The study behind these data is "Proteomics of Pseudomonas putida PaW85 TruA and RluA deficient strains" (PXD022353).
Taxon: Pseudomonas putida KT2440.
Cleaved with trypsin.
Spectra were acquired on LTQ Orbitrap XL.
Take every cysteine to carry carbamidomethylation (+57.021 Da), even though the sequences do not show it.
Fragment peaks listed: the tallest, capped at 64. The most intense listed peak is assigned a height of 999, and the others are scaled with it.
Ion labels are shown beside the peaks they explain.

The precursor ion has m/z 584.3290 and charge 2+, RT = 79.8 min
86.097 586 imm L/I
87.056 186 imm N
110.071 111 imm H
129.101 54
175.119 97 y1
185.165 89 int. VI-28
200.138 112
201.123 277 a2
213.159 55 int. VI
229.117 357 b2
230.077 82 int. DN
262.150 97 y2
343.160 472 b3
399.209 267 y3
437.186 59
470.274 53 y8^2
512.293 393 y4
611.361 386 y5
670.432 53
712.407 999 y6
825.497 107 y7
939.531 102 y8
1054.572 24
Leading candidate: LDNLTVIHSR
ID confidence: confident
Elemental formula: C50H86N16O16; Calculated mass: 1166.6408 Da; Matched intensity: 94%; Bond coverage: 8 of 9; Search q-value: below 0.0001; Organism: Pseudomonas putida; Neutral mass: 1166.643 Da; Order not fixed by the main ion series: L1-D2